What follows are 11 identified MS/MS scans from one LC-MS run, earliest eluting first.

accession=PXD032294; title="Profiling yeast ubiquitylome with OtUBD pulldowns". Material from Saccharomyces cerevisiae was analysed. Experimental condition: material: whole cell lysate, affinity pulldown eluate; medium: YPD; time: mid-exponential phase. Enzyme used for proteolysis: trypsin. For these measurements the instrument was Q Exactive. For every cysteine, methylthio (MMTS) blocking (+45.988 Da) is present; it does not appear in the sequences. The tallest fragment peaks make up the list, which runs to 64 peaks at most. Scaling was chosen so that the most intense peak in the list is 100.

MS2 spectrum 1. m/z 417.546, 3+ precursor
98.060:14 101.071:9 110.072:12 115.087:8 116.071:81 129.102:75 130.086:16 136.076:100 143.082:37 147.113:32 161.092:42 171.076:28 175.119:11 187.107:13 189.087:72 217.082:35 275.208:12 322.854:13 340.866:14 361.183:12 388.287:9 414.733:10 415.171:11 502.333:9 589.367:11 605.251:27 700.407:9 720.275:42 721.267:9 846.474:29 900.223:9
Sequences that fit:
1) STSEEQSNLKK (0.99)
Monoisotopic mass: 1249.6150 Da
Peak labels:
  147.11 y1+
  275.21 y2+
  388.29 y3+
  502.33 y4+
  589.37 y5+
  846.47 y7+
  189.09 b2+
  129.10 y1-H2O+
  130.09 y1-NH3+
  414.73 y7-H2O++
  171.08 b2-H2O+
  161.09 a2+
  101.07 Imm-Q

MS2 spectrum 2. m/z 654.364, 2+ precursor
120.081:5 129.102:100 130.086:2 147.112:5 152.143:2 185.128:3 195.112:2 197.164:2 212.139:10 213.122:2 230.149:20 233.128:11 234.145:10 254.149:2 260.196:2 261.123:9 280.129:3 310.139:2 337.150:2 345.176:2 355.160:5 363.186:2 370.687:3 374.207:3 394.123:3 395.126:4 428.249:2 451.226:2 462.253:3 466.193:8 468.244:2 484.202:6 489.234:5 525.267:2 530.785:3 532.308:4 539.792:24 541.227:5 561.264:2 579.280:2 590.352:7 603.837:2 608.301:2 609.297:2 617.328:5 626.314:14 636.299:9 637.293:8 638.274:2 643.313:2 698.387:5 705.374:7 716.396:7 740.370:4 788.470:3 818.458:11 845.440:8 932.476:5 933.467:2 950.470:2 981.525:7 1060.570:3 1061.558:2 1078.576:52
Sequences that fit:
1) TKPYLDKVESK (0.99)
Monoisotopic mass: 1306.7133 Da
Peak labels:
  147.11 y1+
  234.15 y2+
  363.19 y3+
  462.25 y4+
  590.35 y5+
  705.37 y6+
  818.46 y7+
  981.53 y8+
  1078.58 y9+
  539.79 y9++
  603.84 y10++
  230.15 b2+
  129.10 y1-H2O+
  130.09 y1-NH3+
  345.18 y3-H2O+
  1060.57 y9-H2O+
  1061.56 y9-NH3+
  530.79 y9-H2O++
  212.14 b2-H2O+
  213.12 b2-NH3+
  374.21 internal PYL
  489.23 internal PYLD
  617.33 internal PYLDK
  716.40 internal PYLDKV

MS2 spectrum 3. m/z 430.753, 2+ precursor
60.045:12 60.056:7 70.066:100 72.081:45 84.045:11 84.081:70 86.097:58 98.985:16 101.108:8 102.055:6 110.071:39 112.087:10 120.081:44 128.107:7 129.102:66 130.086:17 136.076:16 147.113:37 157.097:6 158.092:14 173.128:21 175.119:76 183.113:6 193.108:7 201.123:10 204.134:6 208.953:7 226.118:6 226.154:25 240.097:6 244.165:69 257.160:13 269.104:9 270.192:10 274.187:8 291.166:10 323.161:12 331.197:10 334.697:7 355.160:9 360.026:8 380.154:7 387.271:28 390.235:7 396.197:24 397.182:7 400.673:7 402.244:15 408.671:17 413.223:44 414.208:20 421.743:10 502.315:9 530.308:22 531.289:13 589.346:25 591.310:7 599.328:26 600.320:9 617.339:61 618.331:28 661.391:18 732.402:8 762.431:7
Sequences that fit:
1) RIPYSPK (0.98)
Monoisotopic mass: 859.4916 Da
Peak labels:
  147.11 y1+
  244.17 y2+
  331.20 y3+
  591.31 y5+
  270.19 b2+
  530.31 b4+
  617.34 b5+
  129.10 y1-H2O+
  130.09 y1-NH3+
  226.15 y2-H2O+
  599.33 b5-H2O+
  502.32 a4+
  589.35 a5+
  421.74 parent-H2O++
  60.05 Imm-S
  70.07 Imm-P
  84.08 Imm-K-NH3
  86.10 Imm-L/I
  101.11 Imm-K
  112.09 Imm-R-NH3
  136.08 Imm-Y

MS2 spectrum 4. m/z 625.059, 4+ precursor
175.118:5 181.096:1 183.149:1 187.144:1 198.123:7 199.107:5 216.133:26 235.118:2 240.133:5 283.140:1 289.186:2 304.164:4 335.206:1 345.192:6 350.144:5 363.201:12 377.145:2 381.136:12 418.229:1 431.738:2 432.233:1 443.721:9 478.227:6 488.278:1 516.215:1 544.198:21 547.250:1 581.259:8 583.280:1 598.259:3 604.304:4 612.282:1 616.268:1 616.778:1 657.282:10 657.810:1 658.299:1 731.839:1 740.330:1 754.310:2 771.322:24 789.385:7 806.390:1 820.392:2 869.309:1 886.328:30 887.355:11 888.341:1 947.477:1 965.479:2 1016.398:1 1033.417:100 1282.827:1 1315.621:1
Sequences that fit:
1) EKPM(ox)LHNVPHDPSLPGQWEAAK (0.90)
Monoisotopic mass: 2496.2220 Da
Peak labels:
  289.19 y3+
  418.23 y4+
  604.30 y5+
  789.39 y7+
  443.72 y8++
  965.48 b8+
  657.81 b11++
  806.39 b14++
  240.13 b2-H2O+

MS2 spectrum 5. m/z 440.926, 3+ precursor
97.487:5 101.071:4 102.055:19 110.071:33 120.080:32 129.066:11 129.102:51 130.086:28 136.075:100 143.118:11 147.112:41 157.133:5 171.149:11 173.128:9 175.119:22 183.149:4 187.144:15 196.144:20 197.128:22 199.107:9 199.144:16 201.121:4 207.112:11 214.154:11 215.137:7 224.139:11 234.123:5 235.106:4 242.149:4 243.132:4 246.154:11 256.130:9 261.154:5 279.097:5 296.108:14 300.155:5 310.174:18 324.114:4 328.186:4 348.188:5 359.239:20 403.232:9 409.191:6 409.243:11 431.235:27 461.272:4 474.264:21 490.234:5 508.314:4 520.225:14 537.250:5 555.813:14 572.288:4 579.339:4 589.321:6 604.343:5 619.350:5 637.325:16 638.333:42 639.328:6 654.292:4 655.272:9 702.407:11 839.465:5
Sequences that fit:
1) IPSAIHLQISNK (0.99)
Monoisotopic mass: 1319.7561 Da
Peak labels:
  147.11 y1+
  261.15 y2+
  348.19 y3+
  461.27 y4+
  589.32 y5+
  702.41 y6+
  839.47 y7+
  555.81 y10++
  604.34 y11++
  403.23 y11+++
  619.35 b6+
  310.17 b6++
  129.10 y1-H2O+
  130.09 y1-NH3+
  183.15 a2+
  101.07 Imm-Q
  110.07 Imm-H

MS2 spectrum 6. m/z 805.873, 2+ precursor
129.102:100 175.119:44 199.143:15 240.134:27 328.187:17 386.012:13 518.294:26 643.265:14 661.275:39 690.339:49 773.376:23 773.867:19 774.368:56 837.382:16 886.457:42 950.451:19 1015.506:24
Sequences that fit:
1) (pyro)-QYEKELM(ox)GDELTR (0.90)
Monoisotopic mass: 1609.7294 Da
Peak labels:
  175.12 y1+
  518.29 y4+
  690.34 y6+
  837.38 y7+
  950.45 y8+
  661.28 b5+
  774.37 b6+
  773.38 y7-CH4SO+
  1015.51 y9-CH4SO+
  643.27 b5-H2O+

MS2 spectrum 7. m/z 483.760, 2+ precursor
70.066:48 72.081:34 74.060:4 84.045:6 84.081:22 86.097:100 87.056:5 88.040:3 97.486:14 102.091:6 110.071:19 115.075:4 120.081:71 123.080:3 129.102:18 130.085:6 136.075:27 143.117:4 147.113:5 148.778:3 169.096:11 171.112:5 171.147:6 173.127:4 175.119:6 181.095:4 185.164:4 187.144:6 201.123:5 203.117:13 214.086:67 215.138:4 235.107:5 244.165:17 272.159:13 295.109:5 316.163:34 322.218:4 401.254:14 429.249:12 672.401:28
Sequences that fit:
1) FM(ox)PAFLPK (0.85)
Monoisotopic mass: 965.5045 Da
Peak labels:
  147.11 y1+
  244.17 y2+
  672.40 y6+
  295.11 b2+
  129.10 y1-H2O+
  130.09 y1-NH3+
  169.10 internal PA
  316.16 internal PAF
  429.25 internal PAFL
  70.07 Imm-P
  84.08 Imm-K-NH3
  86.10 Imm-L/I
  120.08 Imm-F

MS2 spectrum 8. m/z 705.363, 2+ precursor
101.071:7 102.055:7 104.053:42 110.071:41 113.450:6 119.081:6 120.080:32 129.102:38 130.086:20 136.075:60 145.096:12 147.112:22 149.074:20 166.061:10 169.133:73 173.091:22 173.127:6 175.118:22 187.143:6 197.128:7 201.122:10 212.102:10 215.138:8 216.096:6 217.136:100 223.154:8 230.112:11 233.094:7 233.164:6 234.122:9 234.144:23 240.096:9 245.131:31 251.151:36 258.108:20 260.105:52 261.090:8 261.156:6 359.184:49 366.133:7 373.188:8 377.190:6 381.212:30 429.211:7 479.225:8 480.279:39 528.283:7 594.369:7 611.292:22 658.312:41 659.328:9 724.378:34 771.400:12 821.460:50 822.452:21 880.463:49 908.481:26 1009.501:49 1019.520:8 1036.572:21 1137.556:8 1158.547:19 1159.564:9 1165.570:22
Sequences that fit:
1) IMEQSPMIVFSK (0.99)
Monoisotopic mass: 1408.7094 Da
Peak labels:
  147.11 y1+
  234.14 y2+
  381.21 y3+
  480.28 y4+
  821.46 y7+
  908.48 y8+
  245.13 b2+
  129.10 y1-H2O+
  130.09 y1-NH3+
  1019.52 y9-NH3+
  217.14 a2+
  101.07 Imm-Q
  102.06 Imm-E
  104.05 Imm-M
  120.08 Imm-F

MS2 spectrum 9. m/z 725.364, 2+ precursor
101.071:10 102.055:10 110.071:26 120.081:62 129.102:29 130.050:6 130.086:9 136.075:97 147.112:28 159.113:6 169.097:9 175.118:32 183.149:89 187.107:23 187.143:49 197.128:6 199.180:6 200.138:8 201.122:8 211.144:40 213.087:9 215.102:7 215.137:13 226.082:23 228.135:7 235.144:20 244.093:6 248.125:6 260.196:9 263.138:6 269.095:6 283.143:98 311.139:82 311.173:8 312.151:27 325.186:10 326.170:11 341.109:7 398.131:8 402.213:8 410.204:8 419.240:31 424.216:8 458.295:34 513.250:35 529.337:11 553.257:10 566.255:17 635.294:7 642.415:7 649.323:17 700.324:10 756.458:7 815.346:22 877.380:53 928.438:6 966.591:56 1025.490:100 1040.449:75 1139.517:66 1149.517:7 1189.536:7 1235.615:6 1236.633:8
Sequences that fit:
1) VDPLPLDFENYK (0.99)
Monoisotopic mass: 1448.7187 Da
Peak labels:
  147.11 y1+
  424.22 y3+
  553.26 y4+
  700.32 y5+
  815.35 y6+
  928.44 y7+
  1025.49 y8+
  513.25 y8++
  1235.62 y10+
  215.10 b2+
  312.15 b3+
  129.10 y1-H2O+
  130.09 y1-NH3+
  187.11 a2+
  326.17 internal DPL
  102.06 Imm-E
  120.08 Imm-F
  136.08 Imm-Y
Probable co-eluting peptide: ENDGIEEVHAIPLNIAPTLK [z=3] - b2+ 244.09, y2+ 260.20, y4+ 458.30, y6+ 642.42, y7+ 756.46, y9+ 966.59

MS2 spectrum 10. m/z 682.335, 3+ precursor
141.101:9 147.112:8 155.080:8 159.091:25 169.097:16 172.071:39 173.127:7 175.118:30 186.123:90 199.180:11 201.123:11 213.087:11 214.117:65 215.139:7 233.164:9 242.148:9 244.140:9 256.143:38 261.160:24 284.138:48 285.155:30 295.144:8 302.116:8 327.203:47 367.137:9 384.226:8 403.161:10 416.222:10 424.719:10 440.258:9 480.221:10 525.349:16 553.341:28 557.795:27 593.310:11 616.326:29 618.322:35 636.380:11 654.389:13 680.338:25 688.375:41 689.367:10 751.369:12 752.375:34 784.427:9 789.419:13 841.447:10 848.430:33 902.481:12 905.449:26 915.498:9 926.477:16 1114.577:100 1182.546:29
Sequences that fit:
1) NVIFFVTDGM(ox)GPASLSM(ox)AR (0.99)
Monoisotopic mass: 2043.9758 Da
Peak labels:
  175.12 y1+
  480.22 y4+
  593.31 y5+
  680.34 y6+
  751.37 y7+
  848.43 y8+
  424.72 y8++
  905.45 y9+
  214.12 b2+
  327.20 b3+
  416.22 y4-CH4SO+
  784.43 y8-CH4SO+
  841.45 y9-CH4SO+
  186.12 a2+
  302.12 internal M(ox)GP

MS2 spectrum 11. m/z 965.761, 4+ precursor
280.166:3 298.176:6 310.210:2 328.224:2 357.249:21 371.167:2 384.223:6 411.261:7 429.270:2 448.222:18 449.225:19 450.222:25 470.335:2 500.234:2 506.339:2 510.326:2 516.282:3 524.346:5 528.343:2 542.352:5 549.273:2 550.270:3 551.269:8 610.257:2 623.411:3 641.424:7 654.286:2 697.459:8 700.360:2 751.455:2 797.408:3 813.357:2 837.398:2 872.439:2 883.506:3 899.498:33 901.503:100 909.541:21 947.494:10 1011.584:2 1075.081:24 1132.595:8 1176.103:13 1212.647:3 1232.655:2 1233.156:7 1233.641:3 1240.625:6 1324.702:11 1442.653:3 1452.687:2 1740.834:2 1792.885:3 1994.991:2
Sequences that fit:
1) LLTTLVQNQSNPSISDPTTLLEAERNDPDGLGLPLK (0.90)
Monoisotopic mass: 3859.0215 Da
Peak labels:
  357.25 y3+
  470.34 y4+
  697.46 y7+
  909.54 y9+
  1075.08 y20++
  1132.60 y21++
  1176.10 y22++
  1232.66 y23++
  1324.70 y25++
  328.22 b3+
  429.27 b4+
  542.35 b5+
  641.42 b6+
  1011.58 b9+
  1212.65 b11+
  510.33 y5-NH3+
  310.21 b3-H2O+
  411.26 b4-H2O+
  524.35 b5-H2O+
  623.41 b6-H2O+
  280.17 internal PSI-H2O
  298.18 internal PSI
  371.17 internal QNQ
  500.23 internal PSISD
  1233.16 y23++ isotope